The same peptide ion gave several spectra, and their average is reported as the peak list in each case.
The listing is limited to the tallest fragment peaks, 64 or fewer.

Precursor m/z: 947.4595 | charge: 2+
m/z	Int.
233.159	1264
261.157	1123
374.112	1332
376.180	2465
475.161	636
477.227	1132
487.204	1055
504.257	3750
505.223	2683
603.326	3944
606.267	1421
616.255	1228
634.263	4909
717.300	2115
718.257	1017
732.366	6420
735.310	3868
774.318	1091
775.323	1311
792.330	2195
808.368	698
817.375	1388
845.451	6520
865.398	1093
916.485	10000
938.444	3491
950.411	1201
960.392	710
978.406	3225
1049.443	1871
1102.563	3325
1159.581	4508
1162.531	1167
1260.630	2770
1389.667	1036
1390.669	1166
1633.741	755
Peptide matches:
* FLDEETGWALEVDELK (0.99)
Explained intensity: 97%; Backbone bonds with an ion: 11 of 15; Residues whose order the peaks leave open: F1-L2, D13-K16
Fragment matches:
m/z 504.257: y4
m/z 603.326: y5
m/z 732.366: y6
m/z 845.451: y7
m/z 916.485: y8
m/z 1102.563: y9
m/z 1159.581: y10
m/z 1260.630: y11
m/z 1389.667: y12
m/z 1633.741: y14
m/z 817.375: y14^2
m/z 261.157: b2
m/z 376.180: b3
m/z 505.223: b4
m/z 634.263: b5
m/z 735.310: b6
m/z 792.330: b7
m/z 978.406: b8
m/z 1049.443: b9
m/z 1162.531: b10
m/z 808.368: y14-H2O^2
m/z 865.398: y15-NH3^2
m/z 616.255: b5-H2O
m/z 717.300: b6-H2O
m/z 774.318: b7-H2O
m/z 960.392: b8-H2O
m/z 233.159: a2
m/z 477.227: a4
m/z 606.267: a5
m/z 950.411: a8
m/z 938.444: precursor-H2O^2
m/z 374.112: internal-DEE
m/z 475.161: internal-DEET
m/z 487.204: internal-LDEE
m/z 1390.669: y12 13C

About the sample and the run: The sample is from Zea mays. Fragmentation was done with CID.